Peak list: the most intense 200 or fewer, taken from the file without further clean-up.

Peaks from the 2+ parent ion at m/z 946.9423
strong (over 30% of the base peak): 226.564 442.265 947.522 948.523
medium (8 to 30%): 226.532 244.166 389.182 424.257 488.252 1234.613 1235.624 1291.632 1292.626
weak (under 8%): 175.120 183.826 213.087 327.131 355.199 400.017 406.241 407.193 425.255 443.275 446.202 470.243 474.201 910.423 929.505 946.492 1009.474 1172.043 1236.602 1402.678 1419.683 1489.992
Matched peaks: 175.12 y_1 | 213.09 b_2 | 327.13 b_3 | 446.20 a_4 | 474.20 b_4 | 910.42 y_7 | 1234.61 y_10 | 1235.62 y_10+i | 1291.63 y_11 | 1292.63 y_11+i | 1402.68 y_12-NH3 | 1419.68 y_12
Best match: PDNFQGPQVSEVQYER (confidence 90%)
PTMs: none | Chemical formula: C82H121N23O29 | Calculated mass: 1891.8701 Da | Precursor mass error: -0.0 ppm | Matched intensity: 22% | Bond coverage: 7 of 15 | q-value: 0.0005 | Observed mass: 1891.870 Da | Peptide ends: one end was not made by the enzyme | Residues whose order the peaks leave open: P1-D2, P7-V9, S10-E15

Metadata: organism=Fomitopsis pinicola. Cleavage enzyme: trypsin. Measurements were performed with Orbitrap Exploris 480 as the instrument.